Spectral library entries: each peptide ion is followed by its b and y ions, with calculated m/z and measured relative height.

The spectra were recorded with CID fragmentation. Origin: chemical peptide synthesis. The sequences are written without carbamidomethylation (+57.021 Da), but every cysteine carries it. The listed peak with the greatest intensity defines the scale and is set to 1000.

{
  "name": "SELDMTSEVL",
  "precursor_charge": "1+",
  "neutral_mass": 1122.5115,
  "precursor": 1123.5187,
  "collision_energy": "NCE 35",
  "peaks": [[445.19, 10, "b4"], [548.29, 40, "y5"], [576.23, 20, "b5"], [677.28, 100, "b6"], [679.33, 20, "y6"], [764.31, 50, "b7"], [893.36, 310, "b8"], [907.44, 20, "y8"], [992.42, 1000, "b9"]]
}

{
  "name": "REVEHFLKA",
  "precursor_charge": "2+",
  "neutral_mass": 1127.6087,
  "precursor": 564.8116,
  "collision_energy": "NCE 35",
  "peaks": [[218.15, 200, "y2"], [286.15, 60, "b2"], [326.16, 180, "b5 2+"], [331.23, 90, "y3"], [385.22, 70, "b3"], [399.70, 970, "b6 2+"], [456.24, 590, "b7 2+"], [478.30, 80, "y4"], [486.76, 30, "y8 2+"], [514.26, 190, "b4"], [520.29, 1000, "b8 2+"], [615.36, 100, "y5"], [651.32, 290, "b5"], [798.39, 440, "b6"], [843.47, 20, "y7"], [911.47, 880, "b7"], [972.51, 20, "y8"]]
}

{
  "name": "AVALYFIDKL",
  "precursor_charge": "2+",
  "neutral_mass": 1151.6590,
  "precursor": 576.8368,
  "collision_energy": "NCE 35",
  "peaks": [[171.11, 110, "b2"], [242.15, 120, "b3"], [260.20, 80, "y2"], [355.23, 240, "b4"], [375.22, 280, "y3"], [456.27, 50, "y7 2+"], [488.31, 130, "y4"], [491.78, 110, "y8 2+"], [511.29, 370, "b9 2+"], [518.30, 600, "b5"], [635.38, 420, "y5"], [665.37, 380, "b6"], [778.45, 230, "b7"], [798.44, 440, "y6"], [893.48, 270, "b8"], [911.52, 120, "y7"], [982.56, 370, "y8"], [1021.57, 1000, "b9"]]
}

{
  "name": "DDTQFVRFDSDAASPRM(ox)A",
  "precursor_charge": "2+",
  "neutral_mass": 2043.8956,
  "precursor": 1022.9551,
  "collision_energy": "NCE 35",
  "peaks": [[719.35, 333, "y7"], [857.40, 190, "y15 2+"], [904.91, 95, "b16 2+"], [907.93, 1000, "y16 2+"], [921.41, 286, "y9"], [965.44, 428, "y17 2+"], [1124.50, 381, "b9"], [1326.56, 476, "b11"]]
}

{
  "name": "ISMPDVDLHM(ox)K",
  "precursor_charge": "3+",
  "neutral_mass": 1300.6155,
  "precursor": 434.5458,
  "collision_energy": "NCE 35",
  "peaks": [[201.12, 104, "b2"], [294.15, 21, "y2"], [330.16, 21, "y5 2+"], [485.74, 646, "y8 2+"], [544.24, 52, "b5"], [551.26, 979, "y9 2+"], [594.77, 1000, "y10 2+"], [659.32, 21, "y5"], [758.34, 21, "b7"], [970.47, 21, "y8"]]
}

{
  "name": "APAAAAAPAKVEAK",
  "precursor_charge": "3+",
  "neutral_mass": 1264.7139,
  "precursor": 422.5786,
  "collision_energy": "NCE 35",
  "peaks": [[169.10, 106, "b2"], [218.15, 170, "y2"], [240.13, 85, "b3"], [311.17, 64, "b4"], [371.73, 106, "y7 2+"], [382.21, 64, "b5"], [407.25, 43, "y8 2+"], [410.74, 43, "b10 2+"], [442.76, 64, "y9 2+"], [453.25, 64, "b6"], [478.28, 277, "y10 2+"], [513.80, 298, "y11 2+"], [524.28, 128, "b7"], [524.79, 128, "b12 2+"], [549.32, 1000, "y12 2+"], [597.85, 128, "y13 2+"], [742.45, 64, "y7"]]
}

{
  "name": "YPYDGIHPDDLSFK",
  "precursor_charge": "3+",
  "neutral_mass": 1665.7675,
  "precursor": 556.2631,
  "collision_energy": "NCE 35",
  "peaks": [[261.12, 105, "b2"], [411.21, 474, "y7 2+"], [424.19, 184, "b3"], [479.74, 79, "y8 2+"], [494.30, 158, "y4"], [529.73, 53, "b9 2+"], [536.28, 79, "y9 2+"], [539.21, 105, "b4"], [564.79, 184, "y10 2+"], [587.25, 132, "b10 2+"], [609.32, 53, "y5"], [622.30, 211, "y11 2+"], [687.30, 53, "b12 2+"], [703.83, 1000, "y12 2+"], [709.32, 79, "b6"], [724.35, 53, "y6"], [752.36, 790, "y13 2+"], [760.84, 53, "b13 2+"], [821.40, 369, "y7"], [846.38, 132, "b7"], [958.46, 53, "y8"]]
}

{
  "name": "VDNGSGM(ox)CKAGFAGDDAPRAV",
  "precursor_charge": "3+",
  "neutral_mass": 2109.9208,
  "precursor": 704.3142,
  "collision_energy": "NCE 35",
  "peaks": [[215.10, 88, "b2"], [314.67, 59, "y6 2+"], [329.15, 59, "b3"], [436.22, 59, "y9 2+"], [442.28, 441, "y4"], [473.20, 59, "b5"], [509.75, 206, "y10 2+"], [513.31, 412, "y5"], [518.71, 88, "b10 2+"], [538.26, 323, "y11 2+"], [573.78, 88, "y12 2+"], [620.76, 265, "b12 2+"], [628.34, 353, "y6"], [637.83, 177, "y13 2+"], [656.28, 824, "b13 2+"], [677.26, 265, "b7"], [684.79, 88, "b14 2+"], [717.84, 118, "y14 2+"], [742.30, 147, "b15 2+"], [743.37, 265, "y7"], [791.36, 235, "y15 2+"], [799.81, 147, "b16 2+"], [800.39, 1000, "y8"], [819.87, 471, "y16 2+"], [835.33, 265, "b17 2+"], [837.29, 59, "b8"], [863.39, 265, "y17 2+"], [871.43, 706, "y9"], [891.90, 147, "y18 2+"], [948.92, 441, "y19 2+"], [997.43, 29, "b20 2+"], [1006.43, 177, "y20 2+"], [1018.50, 88, "y10"], [1036.42, 59, "b10"], [1075.52, 88, "y11"], [1093.44, 29, "b11"], [1240.51, 29, "b12"]]
}

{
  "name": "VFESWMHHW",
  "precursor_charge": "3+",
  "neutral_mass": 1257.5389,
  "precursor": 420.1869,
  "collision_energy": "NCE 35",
  "peaks": [[205.10, 10, "y1"], [247.14, 90, "b2"], [342.16, 20, "y2"], [398.67, 10, "y5 2+"], [442.19, 80, "y6 2+"], [479.21, 20, "y3"], [506.71, 980, "y7 2+"], [527.73, 40, "b8 2+"], [580.24, 1000, "y8 2+"], [610.26, 20, "y4"], [883.37, 10, "y6"]]
}

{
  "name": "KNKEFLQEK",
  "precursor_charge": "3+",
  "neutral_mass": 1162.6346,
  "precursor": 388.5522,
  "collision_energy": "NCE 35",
  "peaks": [[147.11, 140, "y1"], [186.12, 10, "b3 2+"], [202.61, 10, "y3 2+"], [243.15, 60, "b2"], [250.65, 30, "b4 2+"], [259.15, 70, "y4 2+"], [276.16, 70, "y2"], [324.18, 120, "b5 2+"], [332.69, 100, "y5 2+"], [371.24, 300, "b3"], [380.72, 50, "b6 2+"], [397.21, 10, "y6 2+"], [404.21, 190, "y3"], [444.75, 40, "b7 2+"], [461.26, 150, "y7 2+"], [500.28, 270, "b4"], [509.27, 500, "b8 2+"], [517.30, 270, "y4"], [518.28, 1000, "y8 2+"], [647.35, 10, "b5"], [664.37, 150, "y5"], [760.44, 20, "b6"], [793.41, 70, "y6"]]
}

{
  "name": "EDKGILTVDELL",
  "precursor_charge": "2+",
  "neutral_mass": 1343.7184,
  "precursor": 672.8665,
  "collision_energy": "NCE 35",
  "peaks": [[245.19, 250, "y2"], [428.74, 188, "b8 2+"], [489.26, 312, "y4"], [543.28, 500, "b5"], [550.83, 438, "y10 2+"], [588.32, 438, "y5"], [607.32, 938, "b11 2+"], [608.35, 250, "y11 2+"], [656.36, 1000, "b6"], [689.37, 375, "y6"], [757.41, 312, "b7"], [802.46, 500, "y7"], [856.48, 625, "b8"], [915.54, 62, "y8"], [971.50, 188, "b9"], [972.56, 188, "y9"], [1100.66, 562, "y10"]]
}

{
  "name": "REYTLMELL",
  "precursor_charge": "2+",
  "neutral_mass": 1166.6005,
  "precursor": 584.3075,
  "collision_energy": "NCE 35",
  "peaks": [[245.19, 60, "y2"], [374.23, 50, "y3"], [449.21, 110, "b3"], [462.22, 140, "b7 2+"], [505.27, 80, "y4"], [518.76, 1000, "b8 2+"], [550.26, 20, "b4"], [663.35, 40, "b5"], [719.40, 10, "y6"], [794.39, 70, "b6"], [923.43, 300, "b7"], [1036.51, 70, "b8"]]
}

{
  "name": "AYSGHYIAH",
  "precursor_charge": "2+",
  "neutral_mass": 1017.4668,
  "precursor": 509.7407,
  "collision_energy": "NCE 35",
  "peaks": [[156.08, 300, "y1"], [227.11, 140, "y2"], [235.11, 210, "b2"], [320.66, 170, "y5 2+"], [322.14, 80, "b3"], [340.20, 70, "y3"], [349.17, 110, "y6 2+"], [379.16, 20, "b4"], [392.69, 1000, "y7 2+"], [474.22, 230, "y8 2+"], [503.26, 210, "y4"], [516.22, 40, "b5"]]
}